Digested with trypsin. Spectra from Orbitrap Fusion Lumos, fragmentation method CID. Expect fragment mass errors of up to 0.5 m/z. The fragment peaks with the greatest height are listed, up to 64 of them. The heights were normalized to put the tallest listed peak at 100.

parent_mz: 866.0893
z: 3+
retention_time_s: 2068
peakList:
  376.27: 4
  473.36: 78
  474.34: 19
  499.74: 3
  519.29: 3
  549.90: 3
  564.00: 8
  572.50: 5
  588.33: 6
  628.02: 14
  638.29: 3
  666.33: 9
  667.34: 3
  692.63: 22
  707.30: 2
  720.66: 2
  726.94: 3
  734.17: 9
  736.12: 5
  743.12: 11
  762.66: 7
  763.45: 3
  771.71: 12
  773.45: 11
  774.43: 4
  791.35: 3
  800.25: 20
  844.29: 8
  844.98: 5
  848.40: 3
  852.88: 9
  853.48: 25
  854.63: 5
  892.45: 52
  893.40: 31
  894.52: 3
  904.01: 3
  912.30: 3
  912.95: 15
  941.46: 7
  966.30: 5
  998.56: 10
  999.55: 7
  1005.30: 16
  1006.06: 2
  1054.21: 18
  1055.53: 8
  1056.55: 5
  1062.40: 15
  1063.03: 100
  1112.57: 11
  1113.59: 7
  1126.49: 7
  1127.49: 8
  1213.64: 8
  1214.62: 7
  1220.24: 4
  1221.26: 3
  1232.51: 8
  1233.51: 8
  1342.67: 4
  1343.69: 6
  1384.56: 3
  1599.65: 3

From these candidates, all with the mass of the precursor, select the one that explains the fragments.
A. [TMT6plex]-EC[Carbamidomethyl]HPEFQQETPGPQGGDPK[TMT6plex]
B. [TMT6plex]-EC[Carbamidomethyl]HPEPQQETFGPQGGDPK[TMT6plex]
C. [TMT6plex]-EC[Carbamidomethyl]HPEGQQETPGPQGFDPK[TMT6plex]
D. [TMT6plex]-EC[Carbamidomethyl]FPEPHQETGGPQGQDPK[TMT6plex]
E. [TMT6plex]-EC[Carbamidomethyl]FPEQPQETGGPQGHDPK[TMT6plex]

D; [TMT6plex]-EC[Carbamidomethyl]FPEPHQETGGPQGQDPK[TMT6plex]. Matches among the b and y ions: 7 for A, 7 for B, 6 for C, 28 for D and 11 for E.

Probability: 99%
What each peak is: y2 473.36, b5 892.45, b5 iso1 893.40, b9++ 692.63, b12++ 800.25, y2 iso1 474.34, b16++ 1005.30, b17++ 1062.40, b8++ 628.02, b11++ 771.71, y9 1112.57, b10++ 743.12, y5 773.45, y7 998.56, b3 666.33, y14++ 852.88, b10-H2O++ or b10-NH3++ 734.17, y8 1055.53, b7++ 564.00, y10 1213.64, b7 1126.49, y7 iso1 999.55, y10 iso1 1214.62, y9 iso1 1113.59, y3 588.33, y8 iso1 1056.55, y12++ 736.12, y5 iso1 774.43, y11 1342.67, y1 376.27, b3 iso1 667.34, y7++ 499.74, b13++ 848.40, b2 519.29, a3 638.29, y12-H2O++ 726.94